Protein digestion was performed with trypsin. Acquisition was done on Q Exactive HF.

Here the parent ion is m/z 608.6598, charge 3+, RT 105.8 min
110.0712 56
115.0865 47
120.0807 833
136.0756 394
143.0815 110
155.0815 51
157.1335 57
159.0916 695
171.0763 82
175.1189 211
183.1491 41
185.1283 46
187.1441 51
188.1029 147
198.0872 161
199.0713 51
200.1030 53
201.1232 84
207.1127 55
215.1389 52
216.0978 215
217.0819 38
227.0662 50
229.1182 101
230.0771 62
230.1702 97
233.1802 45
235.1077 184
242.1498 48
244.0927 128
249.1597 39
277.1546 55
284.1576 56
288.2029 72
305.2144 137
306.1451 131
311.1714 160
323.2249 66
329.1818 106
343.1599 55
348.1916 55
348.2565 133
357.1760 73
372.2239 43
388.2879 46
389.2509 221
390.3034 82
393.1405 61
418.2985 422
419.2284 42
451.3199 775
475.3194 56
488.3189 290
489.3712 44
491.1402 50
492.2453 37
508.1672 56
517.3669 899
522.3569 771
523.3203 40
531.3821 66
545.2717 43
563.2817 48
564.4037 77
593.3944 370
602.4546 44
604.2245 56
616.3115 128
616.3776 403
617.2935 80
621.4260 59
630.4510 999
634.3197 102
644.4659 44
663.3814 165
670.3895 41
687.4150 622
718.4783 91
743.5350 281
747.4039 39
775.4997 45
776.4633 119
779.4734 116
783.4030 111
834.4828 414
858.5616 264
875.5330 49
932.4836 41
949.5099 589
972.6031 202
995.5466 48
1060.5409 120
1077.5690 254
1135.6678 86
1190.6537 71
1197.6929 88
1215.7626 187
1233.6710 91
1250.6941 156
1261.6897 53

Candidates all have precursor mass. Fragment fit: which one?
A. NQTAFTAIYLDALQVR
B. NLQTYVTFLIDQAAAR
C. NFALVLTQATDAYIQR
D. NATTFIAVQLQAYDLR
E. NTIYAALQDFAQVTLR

E
Ion matches (b and y): 1 for A, 1 for B, 1 for C, 2 for D and 17 for E.

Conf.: 99%
Annotated peaks:
* 175.1189 = y1
* 288.2029 = y2
* 389.2509 = y3
* 488.3189 = y4
* 616.3776 = y5
* 687.4150 = y6
* 834.4828 = y7
* 949.5099 = y8
* 1077.5690 = y9
* 1190.6537 = y10
* 1261.6897 = y11
* 216.0978 = b2
* 329.1818 = b3
* 492.2453 = b4
* 563.2817 = b5
* 634.3197 = b6
* 747.4039 = b7
* 372.2239 = y3-NH3
* 670.3895 = y6-NH3
* 932.4836 = y8-NH3
* 1060.5409 = y9-NH3
* 198.0872 = b2-H2O
* 199.0713 = b2-NH3
* 311.1714 = b3-H2O
* 545.2717 = b5-H2O
* 616.3115 = b6-H2O
* 617.2935 = b6-NH3
* 188.1029 = a2
* 306.1451 = int YAA
* 348.1916 = int IYA
* 357.1760 = int LQD
* 419.2284 = int IYAA
* 120.0807 = imm(F)
* 136.0756 = imm(Y)